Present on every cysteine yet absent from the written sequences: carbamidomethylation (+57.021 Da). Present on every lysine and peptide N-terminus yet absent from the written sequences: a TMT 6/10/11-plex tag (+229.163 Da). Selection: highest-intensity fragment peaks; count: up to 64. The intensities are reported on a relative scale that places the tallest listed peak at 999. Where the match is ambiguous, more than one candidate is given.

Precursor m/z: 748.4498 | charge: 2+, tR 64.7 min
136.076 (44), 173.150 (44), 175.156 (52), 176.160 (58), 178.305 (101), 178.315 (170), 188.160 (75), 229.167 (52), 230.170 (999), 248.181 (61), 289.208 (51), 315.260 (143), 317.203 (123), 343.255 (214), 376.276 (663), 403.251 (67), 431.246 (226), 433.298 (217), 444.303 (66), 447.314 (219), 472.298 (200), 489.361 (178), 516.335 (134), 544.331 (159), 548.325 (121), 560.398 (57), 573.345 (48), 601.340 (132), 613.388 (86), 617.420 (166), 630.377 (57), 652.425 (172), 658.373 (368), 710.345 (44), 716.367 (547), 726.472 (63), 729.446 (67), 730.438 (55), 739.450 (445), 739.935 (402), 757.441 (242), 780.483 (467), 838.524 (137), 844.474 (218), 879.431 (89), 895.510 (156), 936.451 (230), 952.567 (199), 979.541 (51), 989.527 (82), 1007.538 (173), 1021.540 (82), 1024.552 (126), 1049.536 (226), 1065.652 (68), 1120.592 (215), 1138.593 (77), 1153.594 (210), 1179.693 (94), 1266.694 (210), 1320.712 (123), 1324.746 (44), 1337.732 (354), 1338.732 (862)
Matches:
1) SNLNVSYLK [0.99]
Modified residues: only the fixed ones
Monoisotopic mass: 1494.8812 Da
Precursor mass error: +2.6 ppm
Explained intensity: 46%
Bond coverage: 8 of 8
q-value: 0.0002
Order taken from the database: none
Fragment ions: 136.08 is Y immonium | 230.17 is intact tag | 289.21 is a1 | 317.20 is b1 | 376.28 is y1 | 403.25 is a2 | 431.25 is b2 | 489.36 is y2 | 516.34 is a3 | 544.33 is b3 | 630.38 is a4 | 652.43 is y3 | 658.37 is b4 | 729.45 is a5 | 739.45 is y4 | 739.94 is prec-NH3²⁺ | 757.44 is b5 | 838.52 is y5 | 844.47 is b6 | 952.57 is y6 | 979.54 is a7 | 989.53 is b7-H2O | 1007.54 is b7 | 1065.65 is y7 | 1179.69 is y8
Looks chimeric with: LEEDYGLAK (2+), giving 447.31 is y2 | 472.30 is b2 | 560.40 is y3 | 601.34 is b3 | 617.42 is y4 | 716.37 is b4 | 780.48 is y5 | 879.43 is b5 | 895.51 is y6 | 936.45 is b6 | 1024.55 is y7 | 1049.54 is b7 | 1153.59 is y8

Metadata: The sample under study is from Arabidopsis thaliana. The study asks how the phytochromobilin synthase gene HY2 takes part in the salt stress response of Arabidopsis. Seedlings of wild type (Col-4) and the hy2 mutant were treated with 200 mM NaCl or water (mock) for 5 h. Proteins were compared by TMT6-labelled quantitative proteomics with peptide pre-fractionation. Recorded for this sample: strain: Col-4; material: seedlings; genotype: wild type; medium: half-strength Murashige and Skoog, 1% sucrose, agar; fraction: 5. The sample was digested using trypsin. Instrument: Orbitrap Fusion Lumos (fragmentation by HCD).